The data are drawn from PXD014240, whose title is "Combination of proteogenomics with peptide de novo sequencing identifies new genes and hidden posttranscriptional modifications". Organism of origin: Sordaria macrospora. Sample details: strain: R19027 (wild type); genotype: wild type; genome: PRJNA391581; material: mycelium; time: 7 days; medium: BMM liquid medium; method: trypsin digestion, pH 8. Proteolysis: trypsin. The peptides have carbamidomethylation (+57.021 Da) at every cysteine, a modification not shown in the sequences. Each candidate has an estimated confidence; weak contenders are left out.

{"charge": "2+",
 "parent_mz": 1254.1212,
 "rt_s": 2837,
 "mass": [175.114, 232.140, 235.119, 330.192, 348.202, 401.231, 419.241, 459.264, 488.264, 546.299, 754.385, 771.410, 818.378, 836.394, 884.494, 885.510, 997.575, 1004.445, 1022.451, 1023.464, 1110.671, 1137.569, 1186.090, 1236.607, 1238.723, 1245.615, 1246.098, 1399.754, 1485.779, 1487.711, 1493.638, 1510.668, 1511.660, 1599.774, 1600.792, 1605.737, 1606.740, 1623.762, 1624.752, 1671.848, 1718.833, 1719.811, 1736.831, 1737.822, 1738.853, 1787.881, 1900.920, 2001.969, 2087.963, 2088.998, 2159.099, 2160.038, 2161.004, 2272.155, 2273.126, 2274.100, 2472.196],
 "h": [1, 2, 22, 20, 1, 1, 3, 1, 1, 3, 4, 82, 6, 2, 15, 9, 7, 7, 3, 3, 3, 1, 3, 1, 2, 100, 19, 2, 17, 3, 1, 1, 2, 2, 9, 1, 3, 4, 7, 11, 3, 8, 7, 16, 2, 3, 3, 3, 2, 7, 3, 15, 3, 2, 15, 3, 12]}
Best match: HPLASTNDADSCQLIIPQSQVGR [0.99]
Modified residues: only the fixed ones; Calculated mass: 2506.2234 Da; Precursor mass error: +1.8 ppm; Share of listed intensity explained: 82%; Bonds covered: 16 of 22; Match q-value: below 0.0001; Observed mass: 2506.228 Da
Peaks accounted for: y2 232.140 | b2 235.119 | b3-H2O 330.192 | b3 348.202 | b4-H2O 401.231 | b4 419.241 | y4 459.264 | b5-H2O 488.264 | y5 546.299 | y7-NH3 754.385 | y7 771.410 | b8-H2O 818.378 | b8 836.394 | y8 884.494 | y9 997.575 | b10-H2O 1004.445 | b10 1022.451 | y10 1110.671 | y11 1238.723 | precursor-NH3(2+) 1245.615 | y13 1485.779 | b14-NH3 1493.638 | b14 1510.668 | y14 1600.792 | b15-H2O 1605.737 | b15-NH3 1606.740 | b15 1623.762 | b15 isotope 1624.752 | y15 1671.848 | b16-H2O 1718.833 | b16-NH3 1719.811 | b16 1736.831 | y17 1900.920 | y18 2001.969 | y19 2088.998 | y20 2160.038 | y21 2273.126